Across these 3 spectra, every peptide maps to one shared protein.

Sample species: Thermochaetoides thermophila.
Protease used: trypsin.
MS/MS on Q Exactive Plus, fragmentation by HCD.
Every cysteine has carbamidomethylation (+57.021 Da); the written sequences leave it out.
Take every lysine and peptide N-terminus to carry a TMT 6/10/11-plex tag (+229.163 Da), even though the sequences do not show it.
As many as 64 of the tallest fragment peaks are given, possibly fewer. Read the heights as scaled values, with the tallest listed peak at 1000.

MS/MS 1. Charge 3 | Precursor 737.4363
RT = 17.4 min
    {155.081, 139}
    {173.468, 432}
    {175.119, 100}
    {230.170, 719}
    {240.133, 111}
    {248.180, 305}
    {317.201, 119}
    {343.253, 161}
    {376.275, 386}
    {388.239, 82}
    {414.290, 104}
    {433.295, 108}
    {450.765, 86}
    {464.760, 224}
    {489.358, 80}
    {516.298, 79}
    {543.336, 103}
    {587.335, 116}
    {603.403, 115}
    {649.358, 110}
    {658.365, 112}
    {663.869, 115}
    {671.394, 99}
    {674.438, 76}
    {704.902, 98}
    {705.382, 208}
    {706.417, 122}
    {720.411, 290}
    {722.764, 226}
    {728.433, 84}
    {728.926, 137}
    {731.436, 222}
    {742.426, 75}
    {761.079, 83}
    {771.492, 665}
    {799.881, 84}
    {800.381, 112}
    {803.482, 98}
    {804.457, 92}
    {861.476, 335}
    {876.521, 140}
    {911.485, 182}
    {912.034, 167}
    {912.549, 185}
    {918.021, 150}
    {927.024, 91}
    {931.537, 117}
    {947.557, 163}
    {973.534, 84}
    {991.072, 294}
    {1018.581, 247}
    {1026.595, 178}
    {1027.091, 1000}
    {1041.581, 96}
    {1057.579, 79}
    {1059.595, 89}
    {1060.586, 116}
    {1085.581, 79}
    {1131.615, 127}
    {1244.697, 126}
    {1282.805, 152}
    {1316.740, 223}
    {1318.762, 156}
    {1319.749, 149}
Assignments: 230.170 (tag ion) | 771.492 (y5) | 376.275 (y1) | 861.476 (b16^2+) | 720.411 (b13^2+) | 464.760 (b8^2+) | 731.436 (prec-18^3+) | 911.485 (b8-17) | 912.034 (y16^2+) | 947.557 (y17^2+) | 918.021 (b17^2+) | 876.521 (y15^2+) | 317.201 (b1) | 587.335 (b5) | 663.869 (b12^2+) | 603.403 (y3) | 658.365 (b6) | 803.482 (y13-18^2+) | 804.457 (b15^2+) | 388.239 (b2) | 489.358 (y2) | 516.298 (b4) | 674.438 (y4)
Candidate: SAAGAANRPISTLPANIK (99%)

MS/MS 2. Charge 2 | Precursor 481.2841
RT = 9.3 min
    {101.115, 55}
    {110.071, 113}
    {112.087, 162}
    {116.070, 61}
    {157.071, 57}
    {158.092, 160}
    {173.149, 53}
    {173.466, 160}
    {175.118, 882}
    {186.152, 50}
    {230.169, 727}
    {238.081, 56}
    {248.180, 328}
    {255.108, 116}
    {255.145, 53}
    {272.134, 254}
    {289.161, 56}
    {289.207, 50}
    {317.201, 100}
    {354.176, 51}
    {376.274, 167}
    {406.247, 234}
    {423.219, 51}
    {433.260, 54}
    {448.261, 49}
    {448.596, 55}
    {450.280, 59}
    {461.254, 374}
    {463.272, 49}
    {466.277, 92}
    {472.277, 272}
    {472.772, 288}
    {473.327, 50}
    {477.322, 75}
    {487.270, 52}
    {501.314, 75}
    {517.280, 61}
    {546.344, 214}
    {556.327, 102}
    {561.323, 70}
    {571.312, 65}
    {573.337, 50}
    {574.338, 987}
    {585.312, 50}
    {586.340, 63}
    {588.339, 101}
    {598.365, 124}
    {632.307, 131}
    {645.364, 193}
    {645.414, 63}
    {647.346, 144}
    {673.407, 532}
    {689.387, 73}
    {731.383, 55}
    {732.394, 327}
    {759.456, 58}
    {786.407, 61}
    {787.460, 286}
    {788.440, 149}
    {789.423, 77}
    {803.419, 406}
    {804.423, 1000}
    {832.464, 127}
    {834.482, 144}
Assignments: 574.338 (b4) | 175.118 (y1) | 230.169 (tag ion) | 673.407 (b5) | 461.254 (b3) | 472.772 (prec-17^2+) | 472.277 (prec-18^2+) | 272.134 (y2-17) | 546.344 (a4) | 645.364 (y6) | 112.087 (Imm-R-17) | 158.092 (y1-17) | 556.327 (b4-18) | 588.339 (y5) | 317.201 (b1) | 501.314 (y4) | 645.414 (a5) | 289.161 (y2) | 433.260 (a3) | 289.207 (a1)
Candidate: SGSLVNR (99%)

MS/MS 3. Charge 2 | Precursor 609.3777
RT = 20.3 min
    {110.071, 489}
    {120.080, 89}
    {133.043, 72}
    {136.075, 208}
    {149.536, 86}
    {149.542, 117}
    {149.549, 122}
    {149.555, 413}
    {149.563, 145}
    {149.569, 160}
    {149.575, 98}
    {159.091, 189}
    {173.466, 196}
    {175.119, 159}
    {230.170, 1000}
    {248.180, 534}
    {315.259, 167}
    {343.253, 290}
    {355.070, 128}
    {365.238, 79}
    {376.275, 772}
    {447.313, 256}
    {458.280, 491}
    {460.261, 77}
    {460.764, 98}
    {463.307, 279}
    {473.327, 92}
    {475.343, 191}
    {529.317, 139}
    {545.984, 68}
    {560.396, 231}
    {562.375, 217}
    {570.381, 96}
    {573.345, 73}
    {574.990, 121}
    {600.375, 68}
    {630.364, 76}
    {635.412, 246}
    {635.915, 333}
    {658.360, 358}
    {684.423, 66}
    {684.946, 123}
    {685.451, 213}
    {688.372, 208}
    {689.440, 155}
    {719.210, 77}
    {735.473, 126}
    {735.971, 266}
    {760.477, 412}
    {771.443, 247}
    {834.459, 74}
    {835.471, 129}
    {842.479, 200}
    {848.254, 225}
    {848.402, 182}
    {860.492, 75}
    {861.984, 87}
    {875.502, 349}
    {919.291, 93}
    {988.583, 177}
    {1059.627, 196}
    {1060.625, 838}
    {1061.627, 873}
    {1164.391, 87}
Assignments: 230.170 (tag ion) | 376.275 (y1) | 458.280 (b2) | 760.477 (y5) | 658.360 (b4) | 875.502 (y6) | 343.253 (b1) | 447.313 (y2) | 771.443 (b5) | 560.396 (y3) | 842.479 (b6) | 315.259 (a1) | 689.440 (y4) | 529.317 (b3) | 630.364 (a4) | 600.375 (prec-18^2+)
Candidate: LDAELAK (99%)

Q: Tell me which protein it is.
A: GPI-anchored cell surface glycoprotein (CTHT_0026630, G0S6L4, Chaetomium thermophilum).

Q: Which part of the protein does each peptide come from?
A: LDAELAK (180-186), SAAGAANRPISTLPANIK (258-275), SGSLVNR (869-875).

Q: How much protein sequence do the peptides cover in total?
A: 32 out of 1259 residues (3%).